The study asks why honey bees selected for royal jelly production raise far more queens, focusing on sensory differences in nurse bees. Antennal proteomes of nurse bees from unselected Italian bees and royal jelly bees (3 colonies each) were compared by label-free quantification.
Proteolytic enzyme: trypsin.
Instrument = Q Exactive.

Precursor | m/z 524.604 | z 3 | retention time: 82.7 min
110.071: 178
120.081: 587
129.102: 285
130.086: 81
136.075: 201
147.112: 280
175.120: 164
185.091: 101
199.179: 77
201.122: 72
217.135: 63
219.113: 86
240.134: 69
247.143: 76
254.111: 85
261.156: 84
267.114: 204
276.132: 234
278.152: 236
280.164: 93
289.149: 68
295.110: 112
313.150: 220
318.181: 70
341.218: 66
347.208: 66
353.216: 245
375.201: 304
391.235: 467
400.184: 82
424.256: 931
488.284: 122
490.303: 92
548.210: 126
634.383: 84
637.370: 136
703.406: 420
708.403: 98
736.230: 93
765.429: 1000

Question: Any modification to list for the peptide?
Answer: No, nothing to report.

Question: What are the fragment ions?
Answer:
  120.081 imm F
  129.102 y1-H2O
  130.086 y1-NH3
  136.075 imm Y
  147.112 y1
  185.091 int SP
  219.113 int AF
  247.143 int FV
  267.114 a2
  276.132 int GAF
  278.152 y2
  295.110 b2
  313.150 int PSQ
  318.181 int AFV
  375.201 int GAFV
  391.235 y3
  400.184 int SPSQ
  490.303 y4
  548.210 b5-H2O
  637.370 y5
  708.403 y6
  765.429 y7

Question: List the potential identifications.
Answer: MYSPSQIGAFVLMK (secure, 99%)

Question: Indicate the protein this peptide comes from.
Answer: Heat shock protein cognate 5 (408605, A0A7M6ULL9), residues 166 to 179.

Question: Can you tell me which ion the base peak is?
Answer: Ion: y7. m/z: 765.429. Corresponds to the last 7 residues (GAFVLMK), charge 1+.

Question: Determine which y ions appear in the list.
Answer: y1, y2, y3, y4, y5, y6 and y7.

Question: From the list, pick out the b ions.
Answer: b2.